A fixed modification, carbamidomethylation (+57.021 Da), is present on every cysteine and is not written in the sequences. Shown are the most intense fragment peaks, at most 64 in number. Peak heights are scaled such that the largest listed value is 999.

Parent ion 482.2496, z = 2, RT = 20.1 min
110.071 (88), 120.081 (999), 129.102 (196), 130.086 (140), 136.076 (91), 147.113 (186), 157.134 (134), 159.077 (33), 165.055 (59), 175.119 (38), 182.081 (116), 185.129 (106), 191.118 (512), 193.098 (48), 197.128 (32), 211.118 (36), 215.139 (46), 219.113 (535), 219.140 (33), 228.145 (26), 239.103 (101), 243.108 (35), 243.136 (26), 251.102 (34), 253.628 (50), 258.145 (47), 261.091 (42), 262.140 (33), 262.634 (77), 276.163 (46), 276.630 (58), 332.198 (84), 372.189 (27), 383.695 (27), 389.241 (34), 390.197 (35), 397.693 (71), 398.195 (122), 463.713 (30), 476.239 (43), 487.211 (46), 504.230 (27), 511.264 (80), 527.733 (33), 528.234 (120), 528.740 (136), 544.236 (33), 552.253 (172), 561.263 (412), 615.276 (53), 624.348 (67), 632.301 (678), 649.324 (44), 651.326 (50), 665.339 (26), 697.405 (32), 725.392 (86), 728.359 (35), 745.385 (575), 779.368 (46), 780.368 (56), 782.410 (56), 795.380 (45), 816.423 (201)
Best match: AFLAQGNDK
Posterior probability: 0.98
Alternative assignments: none in contention
Chemical formula: C42H66N12O14
Calculated mass: 962.4821 Da
Bond coverage: 5 of 8
Order not shown by the fragments: A1-F2, Q5-N7
Fragment assignments:
120.081,immonium F
632.301,y6
745.385,y7
219.113,b2
191.118,a2
561.263,y5
129.102,y1-H2O
147.113,y1
130.086,y1-NH3
157.134,int LA-CO
185.129,int LA
332.198,b3
615.276,y6-NH3
728.359,y7-NH3
262.140,y2
544.236,y5-NH3
Probably co-isolated: EREHLEMELEK (3+), giving y3 389.241, b4 552.253, y5 649.324, b5 665.339

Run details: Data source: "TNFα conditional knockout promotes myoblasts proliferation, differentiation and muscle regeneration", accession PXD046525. The sample material stems from Mus musculus. Sample details: material: primary myoblasts; genotype: floxed control (Tnf flox); time: 2 days differentiation; extract: cytoplasmic protein fraction. Cleaved with trypsin. Tandem mass spectra were obtained on Orbitrap Exploris 480 by means of HCD fragmentation.